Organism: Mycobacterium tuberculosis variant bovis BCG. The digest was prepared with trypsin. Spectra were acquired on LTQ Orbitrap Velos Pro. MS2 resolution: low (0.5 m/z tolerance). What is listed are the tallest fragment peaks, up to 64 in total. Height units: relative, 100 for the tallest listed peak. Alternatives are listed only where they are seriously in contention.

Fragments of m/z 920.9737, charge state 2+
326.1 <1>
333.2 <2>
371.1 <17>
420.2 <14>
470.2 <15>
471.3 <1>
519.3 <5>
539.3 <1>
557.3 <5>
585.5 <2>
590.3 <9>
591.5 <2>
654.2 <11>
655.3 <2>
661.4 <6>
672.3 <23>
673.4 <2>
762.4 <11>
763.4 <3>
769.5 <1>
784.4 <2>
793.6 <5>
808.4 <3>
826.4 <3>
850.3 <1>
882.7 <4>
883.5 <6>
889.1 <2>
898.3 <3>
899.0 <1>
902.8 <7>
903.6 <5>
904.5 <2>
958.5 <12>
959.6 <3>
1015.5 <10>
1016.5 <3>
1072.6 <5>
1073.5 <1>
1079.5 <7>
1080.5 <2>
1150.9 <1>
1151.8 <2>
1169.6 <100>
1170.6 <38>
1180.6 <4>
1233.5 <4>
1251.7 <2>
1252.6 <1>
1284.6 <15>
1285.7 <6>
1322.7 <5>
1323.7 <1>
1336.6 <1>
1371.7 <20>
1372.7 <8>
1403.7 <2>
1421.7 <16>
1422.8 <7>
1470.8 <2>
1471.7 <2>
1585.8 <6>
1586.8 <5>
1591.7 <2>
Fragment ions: y3 = 333.2, y4 = 420.2, y5 = 519.3, y6 = 590.3, y7 = 661.4, y8 = 762.4, y10 = 958.5, y11 = 1015.5, y12 = 1072.6, y13 = 1169.6, y13^2 = 585.5, y14 = 1284.6, y15 = 1371.7, y16 = 1470.8, y17 = 1585.8, y17^2 = 793.6, b3 = 371.1, b4 = 470.2, b5 = 557.3, b6 = 672.3, b8 = 826.4, b9 = 883.5, b11 = 1079.5, b12 = 1180.6, b13 = 1251.7, b14 = 1322.7, b15 = 1421.7, y17-18^2 = 784.4, b6-18 = 654.2, b8-18 = 808.4, b13-18 = 1233.5, b15-18 = 1403.7, b17-18 = 1591.7, b4 iso1 = 471.3, y6 iso1 = 591.5, b6-18 iso1 = 655.3, b6 iso1 = 673.4, y8 iso1 = 763.4, y10 iso1 = 959.6, y11 iso1 = 1016.5, y12 iso1 = 1073.5, b11 iso1 = 1080.5, y13 iso1 = 1170.6, b13 iso1 = 1252.6, y14 iso1 = 1285.7, b14 iso1 = 1323.7, y15 iso1 = 1372.7, b15 iso1 = 1422.8, y16 iso1 = 1471.7, y17 iso1 = 1586.8
What it could be:
  (+57.02)-VVDVSDPGGPVTAAVSTGR (0.70)
  something unlisted (0.30)
Observed mass: 1839.933 Da